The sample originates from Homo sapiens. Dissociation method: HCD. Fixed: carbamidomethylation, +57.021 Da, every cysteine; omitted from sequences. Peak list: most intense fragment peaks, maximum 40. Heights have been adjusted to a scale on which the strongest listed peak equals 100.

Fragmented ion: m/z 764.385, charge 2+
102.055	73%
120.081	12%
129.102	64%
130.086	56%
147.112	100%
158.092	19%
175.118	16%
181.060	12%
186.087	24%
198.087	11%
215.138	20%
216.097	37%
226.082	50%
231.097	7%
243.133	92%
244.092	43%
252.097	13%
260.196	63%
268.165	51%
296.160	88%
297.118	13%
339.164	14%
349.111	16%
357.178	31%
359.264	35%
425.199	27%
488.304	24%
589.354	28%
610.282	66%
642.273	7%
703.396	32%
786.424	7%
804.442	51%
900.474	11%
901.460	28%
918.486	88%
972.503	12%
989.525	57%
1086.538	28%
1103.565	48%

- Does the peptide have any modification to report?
  Yes, this peptide has cyclisation to pyroglutamate on the N-terminus.

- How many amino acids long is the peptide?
  Length: 14 residues.

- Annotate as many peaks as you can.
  [(147.112, "y1 +K"), (260.196, "y2 +L"), (359.264, "y3 +V"), (488.304, "y4 +E"), (589.354, "y5 +T"), (703.396, "y6 +N"), (804.442, "y7 +T"), (918.486, "y8 +N"), (989.525, "y9 +A"), (1103.565, "y10 +N"), (296.160, "b3 +[Gln->pyro-Glu]-QAL"), (425.199, "b4 +E"), (610.282, "b6 +NA"), (129.102, "y1-18"), (130.086, "y1-17"), (900.474, "y8-18"), (901.460, "y8-17"), (972.503, "y9-17"), (1086.538, "y10-17"), (268.165, "a3"), (158.092, "int NA-28"), (186.087, "int NA"), (198.087, "int NT-18"), (215.138, "int LE-28"), (216.097, "int NT"), (226.082, "int EN-18"), (231.097, "int TE"), (243.133, "int LE"), (244.092, "int EN"), (339.164, "int LEN-18"), (357.178, "int LEN"), (102.055, "immonium E")]

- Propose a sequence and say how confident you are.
  - [Gln->pyro-Glu]-QALENANTNTEVLK [firm, 99%]